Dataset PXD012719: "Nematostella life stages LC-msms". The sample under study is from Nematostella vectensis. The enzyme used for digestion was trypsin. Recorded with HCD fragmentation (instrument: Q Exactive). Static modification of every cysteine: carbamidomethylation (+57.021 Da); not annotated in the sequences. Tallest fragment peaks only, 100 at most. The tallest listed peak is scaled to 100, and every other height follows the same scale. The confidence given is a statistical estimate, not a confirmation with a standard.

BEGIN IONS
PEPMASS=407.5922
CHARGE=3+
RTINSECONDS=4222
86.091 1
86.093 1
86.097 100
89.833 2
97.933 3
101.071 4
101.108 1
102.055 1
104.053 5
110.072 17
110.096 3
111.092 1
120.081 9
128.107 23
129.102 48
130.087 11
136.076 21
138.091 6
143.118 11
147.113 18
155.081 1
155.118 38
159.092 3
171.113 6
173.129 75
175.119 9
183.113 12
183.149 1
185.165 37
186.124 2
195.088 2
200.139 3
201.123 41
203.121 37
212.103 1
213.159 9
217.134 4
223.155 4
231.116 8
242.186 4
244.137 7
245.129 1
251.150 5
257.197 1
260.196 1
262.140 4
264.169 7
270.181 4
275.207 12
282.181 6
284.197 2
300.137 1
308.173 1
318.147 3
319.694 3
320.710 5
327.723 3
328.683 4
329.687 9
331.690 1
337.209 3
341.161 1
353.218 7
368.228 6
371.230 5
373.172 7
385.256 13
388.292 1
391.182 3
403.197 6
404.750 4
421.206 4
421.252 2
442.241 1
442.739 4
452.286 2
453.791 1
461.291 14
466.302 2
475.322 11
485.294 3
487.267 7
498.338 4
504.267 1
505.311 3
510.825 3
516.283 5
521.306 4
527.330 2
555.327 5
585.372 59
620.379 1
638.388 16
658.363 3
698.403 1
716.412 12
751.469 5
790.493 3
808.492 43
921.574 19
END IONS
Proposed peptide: VTVIGIYSIKK (99%)
Mods: none
Elemental formula: C58H101N13O15
Precursor mass error: +0.6 ppm
Intensity explained: 57%
Cleavages seen: 9 of 10
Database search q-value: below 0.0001
Source protein: DNA replication licensing factor MCM5 (NEMVEDRAFT_v1g238608, A7RIT1)
Protein positions: 259-269
Annotated peaks: immonium L/I 86.097, immonium K 101.108, y1-H2O 129.102, y1-NH3 130.087, immonium Y 136.076, internal IG-CO 143.118, y1 147.113, internal IG 171.113, a2 173.129, b2-H2O 183.113, internal VI-CO 185.165, b2 201.123, internal VI 213.159, internal IK 242.186, y2-H2O 257.197, internal VIG 270.181, y2 275.207, b3-H2O 282.181, internal IGI 284.197, y5++ 319.694, internal TVIG 371.230, y3 388.292, y7++ 404.750, internal GIYS 421.206, b5-H2O 452.286, y8++ 461.291, y4 475.322, y9++ 510.825, y5-H2O 620.379, y5 638.388, y6 751.469, y7 808.492, y8 921.574